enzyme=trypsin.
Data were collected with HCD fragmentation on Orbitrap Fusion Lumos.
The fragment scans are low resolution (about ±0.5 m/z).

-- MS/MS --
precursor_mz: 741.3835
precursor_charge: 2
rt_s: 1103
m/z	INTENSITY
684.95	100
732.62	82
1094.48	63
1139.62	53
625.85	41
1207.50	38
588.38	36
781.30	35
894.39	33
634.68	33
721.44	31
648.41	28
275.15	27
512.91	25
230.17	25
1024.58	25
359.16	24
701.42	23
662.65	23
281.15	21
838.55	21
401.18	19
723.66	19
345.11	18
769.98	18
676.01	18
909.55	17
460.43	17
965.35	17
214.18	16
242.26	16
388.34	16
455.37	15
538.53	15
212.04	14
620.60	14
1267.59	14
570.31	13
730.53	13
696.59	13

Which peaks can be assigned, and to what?
  275.15 y(2) +KK
  388.34 y(3) +L
  588.38 y(5) +AE
  701.42 y(6) +L
  838.55 y(7) +H
  909.55 y(8) +A
  455.37 y(8)++
  1024.58 y(9) +D
  512.91 y(9)++
  1139.62 y(10) +D
  1267.59 y(11) +Q
  634.68 y(11)++
  684.95 y(12)++ +T
  781.30 b(7)
  894.39 b(8) +L
  965.35 b(9) +A
  1094.48 b(10) +E
  1207.50 b(11) +L
  676.01 y(12)-H2O++
  570.31 y(5)-H2O or y(10)++
  732.62 p-H2O++

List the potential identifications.
#1 [Acetyl]-ATQDDAHLAELKK	0.99

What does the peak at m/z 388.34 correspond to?
At m/z 388.34: y(3), corresponding to the last 3 residues (LKK), charge 1+.

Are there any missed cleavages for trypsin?
Yes, 1: after K12.

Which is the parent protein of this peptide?
Small ribosomal subunit protein uS19 (rps-15, Q9XVP0), residues 2 to 14.

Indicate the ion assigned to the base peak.
mz=684.95; ion=y(12)++; description=the last 12 residues (TQDDAHLAELKK), charge 2+